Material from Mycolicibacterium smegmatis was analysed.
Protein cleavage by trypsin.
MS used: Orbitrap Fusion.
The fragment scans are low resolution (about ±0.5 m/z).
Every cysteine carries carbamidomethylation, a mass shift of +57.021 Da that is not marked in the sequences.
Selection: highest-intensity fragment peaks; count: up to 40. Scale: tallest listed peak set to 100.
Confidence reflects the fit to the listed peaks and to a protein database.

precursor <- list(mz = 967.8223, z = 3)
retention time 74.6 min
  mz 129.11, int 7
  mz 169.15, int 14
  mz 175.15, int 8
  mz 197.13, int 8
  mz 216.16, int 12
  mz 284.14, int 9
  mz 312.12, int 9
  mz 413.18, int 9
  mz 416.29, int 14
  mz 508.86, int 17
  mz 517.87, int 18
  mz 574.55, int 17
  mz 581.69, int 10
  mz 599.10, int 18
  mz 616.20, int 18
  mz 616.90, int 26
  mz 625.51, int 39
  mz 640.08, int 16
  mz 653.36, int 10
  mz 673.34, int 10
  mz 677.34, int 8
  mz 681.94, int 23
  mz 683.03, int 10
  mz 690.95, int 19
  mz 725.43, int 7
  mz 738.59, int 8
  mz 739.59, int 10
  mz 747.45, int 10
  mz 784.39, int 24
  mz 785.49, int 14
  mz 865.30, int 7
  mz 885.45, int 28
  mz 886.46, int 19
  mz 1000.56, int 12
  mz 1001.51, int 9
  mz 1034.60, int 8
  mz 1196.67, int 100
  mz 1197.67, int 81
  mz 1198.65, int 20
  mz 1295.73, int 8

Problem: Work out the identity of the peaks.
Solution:
| m/z | ion |
|---|---|
| 175.15 | y1 |
| 416.29 | y3 |
| 784.39 | y7 |
| 885.45 | y8 |
| 1000.56 | y9 |
| 1196.67 | y11 |
| 599.10 | y11 2+ |
| 1295.73 | y12 |
| 216.16 | b2 |
| 1034.60 | b10 |
| 517.87 | b10 2+ |
| 581.69 | b11 2+ |
| 625.51 | b12 2+ |
| 690.95 | b13 2+ |
| 747.45 | b14 2+ |
| 681.94 | b13-H2O 2+ |
| 738.59 | b14-H2O 2+ |
| 785.49 | y7 M+1 |
| 886.46 | y8 M+1 |
| 1001.51 | y9 M+1 |
| 1197.67 | y11 M+1 |

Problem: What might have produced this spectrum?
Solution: TNPDAAAHQQQSMILVPVDTPGVDIQR
Probability: 0.99